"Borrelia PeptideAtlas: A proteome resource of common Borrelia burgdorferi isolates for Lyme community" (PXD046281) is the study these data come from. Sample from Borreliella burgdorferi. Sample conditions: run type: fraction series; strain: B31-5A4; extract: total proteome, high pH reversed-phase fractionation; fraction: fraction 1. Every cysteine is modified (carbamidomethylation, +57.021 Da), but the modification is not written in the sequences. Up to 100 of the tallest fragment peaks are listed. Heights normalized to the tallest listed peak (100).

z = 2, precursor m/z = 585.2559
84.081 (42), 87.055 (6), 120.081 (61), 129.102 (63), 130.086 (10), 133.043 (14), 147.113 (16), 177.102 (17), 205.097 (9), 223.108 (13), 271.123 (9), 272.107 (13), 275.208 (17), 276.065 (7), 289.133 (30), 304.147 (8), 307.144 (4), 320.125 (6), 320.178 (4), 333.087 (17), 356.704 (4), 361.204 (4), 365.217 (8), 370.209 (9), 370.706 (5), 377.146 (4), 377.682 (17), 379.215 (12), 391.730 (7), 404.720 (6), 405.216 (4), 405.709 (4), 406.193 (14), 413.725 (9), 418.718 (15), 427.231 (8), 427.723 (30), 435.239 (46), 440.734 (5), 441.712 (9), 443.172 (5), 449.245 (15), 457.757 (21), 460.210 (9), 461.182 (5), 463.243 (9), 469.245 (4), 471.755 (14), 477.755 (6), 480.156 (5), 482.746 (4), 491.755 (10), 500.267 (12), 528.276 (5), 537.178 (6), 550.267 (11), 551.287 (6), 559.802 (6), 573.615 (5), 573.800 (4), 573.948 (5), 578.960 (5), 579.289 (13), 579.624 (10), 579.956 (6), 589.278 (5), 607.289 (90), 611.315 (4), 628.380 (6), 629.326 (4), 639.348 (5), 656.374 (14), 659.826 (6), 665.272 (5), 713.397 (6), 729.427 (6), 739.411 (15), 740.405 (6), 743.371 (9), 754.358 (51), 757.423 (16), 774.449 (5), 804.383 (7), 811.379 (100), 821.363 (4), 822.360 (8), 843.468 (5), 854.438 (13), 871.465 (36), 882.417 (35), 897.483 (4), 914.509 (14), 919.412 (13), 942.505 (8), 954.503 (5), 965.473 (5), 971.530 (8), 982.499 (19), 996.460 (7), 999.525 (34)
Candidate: WDFNDGKCK 95%
Theoretical neutral mass: 1168.4971 Da; Error: +0.1 ppm; Backbone bonds with an ion: 4 of 8; Neutral mass: 1168.497 Da
Peak assignments: immonium K-NH3 = 84.081 | immonium N = 87.055 | immonium F = 120.081 | y1-H2O = 129.102 | y1-NH3 = 130.086 | immonium C(cam) = 133.043 | y1 = 147.113 | y2-H2O = 289.133 | y5(2+) = 304.147 | y2 = 307.144 | y3 = 435.239 | y5-H2O = 589.278 | y5 = 607.289